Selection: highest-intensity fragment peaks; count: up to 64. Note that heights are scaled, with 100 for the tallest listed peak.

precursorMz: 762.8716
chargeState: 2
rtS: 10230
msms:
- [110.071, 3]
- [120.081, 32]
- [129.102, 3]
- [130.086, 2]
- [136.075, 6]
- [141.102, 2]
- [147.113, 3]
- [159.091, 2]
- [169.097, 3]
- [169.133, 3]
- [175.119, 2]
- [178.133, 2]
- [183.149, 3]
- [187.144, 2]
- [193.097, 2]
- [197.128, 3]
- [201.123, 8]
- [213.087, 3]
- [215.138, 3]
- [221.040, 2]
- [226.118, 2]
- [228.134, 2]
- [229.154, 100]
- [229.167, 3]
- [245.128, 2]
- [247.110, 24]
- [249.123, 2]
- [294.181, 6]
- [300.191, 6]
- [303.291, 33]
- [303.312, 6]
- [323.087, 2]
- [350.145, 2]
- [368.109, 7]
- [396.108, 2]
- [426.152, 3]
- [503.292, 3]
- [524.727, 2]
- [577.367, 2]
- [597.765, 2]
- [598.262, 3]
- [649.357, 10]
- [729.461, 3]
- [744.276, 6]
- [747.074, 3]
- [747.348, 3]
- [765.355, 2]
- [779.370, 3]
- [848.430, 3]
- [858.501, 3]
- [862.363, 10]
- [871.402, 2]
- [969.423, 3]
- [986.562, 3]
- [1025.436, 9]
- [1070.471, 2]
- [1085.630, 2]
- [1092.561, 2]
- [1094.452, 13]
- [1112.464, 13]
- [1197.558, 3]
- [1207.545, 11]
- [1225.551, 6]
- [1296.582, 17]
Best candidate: SDLFFHDYSIAPL - 98%
Modified residues: none
Calculated mass: 1523.7296 Da
Intensity explained: 57%
Bonds covered: 6 of 12
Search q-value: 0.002
From protein: Replication factor C subunit 1 (Rfc1, P35601)
Protein positions: 855-867
Protein's organism: Mus musculus
Measured neutral mass: 1523.729 Da
Peaks accounted for: 229.15: y2, 120.08: imm(F), 1296.58: b11, 1112.46: b9, 1094.45: b9-H2O, 1207.55: b10-H2O, 862.36: b7, 1025.44: b8, 201.12: int SI, 300.19: y3, 1225.55: b10, 136.08: imm(Y), 110.07: imm(H), 169.10: int AP, 1197.56: a10, 747.35: b6, 141.10: int AP-CO

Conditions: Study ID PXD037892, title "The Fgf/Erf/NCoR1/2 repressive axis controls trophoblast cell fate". Species: Mus musculus. The study asks how Fgf/Erk signalling inhibition in mouse trophoblast stem cells turns the repressor Erf into a partner of the NCoR1/2 co-repressor complex to drive differentiation. Flag-tagged Erf or Tbl1x was pulled down from nuclear extracts of PD0325901-treated cells and interactors were identified by mass spectrometry. These two runs are Tbl1x-3xFlag pull-downs after PD treatment. enzyme=trypsin. Method used for fragmentation: HCD.